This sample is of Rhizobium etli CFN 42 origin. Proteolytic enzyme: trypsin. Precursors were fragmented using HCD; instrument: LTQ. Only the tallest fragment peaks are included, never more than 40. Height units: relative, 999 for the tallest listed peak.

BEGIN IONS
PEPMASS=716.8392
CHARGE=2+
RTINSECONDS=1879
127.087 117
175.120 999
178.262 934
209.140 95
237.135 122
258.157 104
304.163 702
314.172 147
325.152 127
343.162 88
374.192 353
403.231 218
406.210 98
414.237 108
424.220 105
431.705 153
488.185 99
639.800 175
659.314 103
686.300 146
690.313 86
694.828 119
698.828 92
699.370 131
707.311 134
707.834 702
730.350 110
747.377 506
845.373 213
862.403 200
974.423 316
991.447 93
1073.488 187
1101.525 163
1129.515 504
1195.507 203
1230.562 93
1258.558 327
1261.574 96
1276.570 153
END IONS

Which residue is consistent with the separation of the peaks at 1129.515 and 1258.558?
The gap comes to 129.043. The residue that fits is glutamate (E), residue mass 129.043.

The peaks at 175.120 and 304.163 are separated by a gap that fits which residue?
The observed gap, 129.043, agrees with the residue mass of glutamate (E), 129.043.

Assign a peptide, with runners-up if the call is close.
GPSTVEDASREER
Confidence in the match: very high

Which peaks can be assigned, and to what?
y1	175.120
y2	304.163
parent-H2O++	707.834
y6	747.377
b11	1129.515
y6++	374.192
b12	1258.558
y8-NH3	974.423
y7-NH3	845.373
y7	862.403
y9-NH3	1073.488
y11++	639.800
a11	1101.525
y7++	431.705
b7	686.300
b4-H2O	325.152
a2	127.087
y6-NH3	730.350
b5-H2O	424.220
y5-NH3	659.314
y11-NH3	1261.574
y8	991.447
a12	1230.562
b4	343.162